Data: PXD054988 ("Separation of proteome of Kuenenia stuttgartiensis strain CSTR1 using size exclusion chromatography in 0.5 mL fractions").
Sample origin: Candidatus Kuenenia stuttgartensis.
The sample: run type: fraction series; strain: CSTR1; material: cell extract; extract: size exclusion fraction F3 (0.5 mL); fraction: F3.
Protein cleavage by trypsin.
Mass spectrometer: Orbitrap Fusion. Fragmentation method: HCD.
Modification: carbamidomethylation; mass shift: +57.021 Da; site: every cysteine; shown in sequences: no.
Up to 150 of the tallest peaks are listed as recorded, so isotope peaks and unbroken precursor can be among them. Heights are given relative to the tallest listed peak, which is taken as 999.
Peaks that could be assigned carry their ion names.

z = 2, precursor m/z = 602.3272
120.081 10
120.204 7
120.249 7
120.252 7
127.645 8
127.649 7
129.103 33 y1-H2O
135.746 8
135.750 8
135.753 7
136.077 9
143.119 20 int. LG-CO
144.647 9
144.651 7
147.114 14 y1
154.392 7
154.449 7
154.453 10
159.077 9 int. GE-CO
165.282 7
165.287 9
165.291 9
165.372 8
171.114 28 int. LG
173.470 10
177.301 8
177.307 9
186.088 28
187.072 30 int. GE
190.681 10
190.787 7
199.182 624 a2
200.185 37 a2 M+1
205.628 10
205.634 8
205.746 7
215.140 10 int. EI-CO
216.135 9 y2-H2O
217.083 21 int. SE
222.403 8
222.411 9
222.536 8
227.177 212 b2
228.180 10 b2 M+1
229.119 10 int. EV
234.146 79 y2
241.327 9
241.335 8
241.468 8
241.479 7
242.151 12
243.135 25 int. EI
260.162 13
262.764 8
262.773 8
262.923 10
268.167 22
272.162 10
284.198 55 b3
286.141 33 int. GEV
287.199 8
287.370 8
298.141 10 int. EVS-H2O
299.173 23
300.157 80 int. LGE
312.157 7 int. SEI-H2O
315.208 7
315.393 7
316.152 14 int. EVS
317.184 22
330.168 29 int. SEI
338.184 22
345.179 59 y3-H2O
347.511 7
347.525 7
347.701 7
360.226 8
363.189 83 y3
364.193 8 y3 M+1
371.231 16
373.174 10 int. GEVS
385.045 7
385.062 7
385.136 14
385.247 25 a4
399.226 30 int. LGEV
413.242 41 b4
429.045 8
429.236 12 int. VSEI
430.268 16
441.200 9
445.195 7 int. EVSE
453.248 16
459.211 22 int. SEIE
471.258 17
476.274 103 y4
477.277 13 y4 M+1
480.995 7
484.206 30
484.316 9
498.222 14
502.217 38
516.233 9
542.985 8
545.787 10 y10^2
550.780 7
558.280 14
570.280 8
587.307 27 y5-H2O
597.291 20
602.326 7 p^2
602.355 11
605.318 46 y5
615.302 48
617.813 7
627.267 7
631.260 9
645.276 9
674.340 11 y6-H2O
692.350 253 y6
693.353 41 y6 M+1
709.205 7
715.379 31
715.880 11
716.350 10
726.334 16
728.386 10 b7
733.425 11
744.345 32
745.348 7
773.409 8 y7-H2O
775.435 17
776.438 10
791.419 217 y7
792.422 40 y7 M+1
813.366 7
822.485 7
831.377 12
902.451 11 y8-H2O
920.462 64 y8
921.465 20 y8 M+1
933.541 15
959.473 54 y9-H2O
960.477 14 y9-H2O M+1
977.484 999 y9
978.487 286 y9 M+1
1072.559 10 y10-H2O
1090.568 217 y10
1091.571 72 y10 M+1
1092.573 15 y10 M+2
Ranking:
1. ILGEVSEIESK [0.99]
Share of listed intensity explained: 80% | Bonds covered: 10 of 10 | Species: Kuenenia stuttgartiensis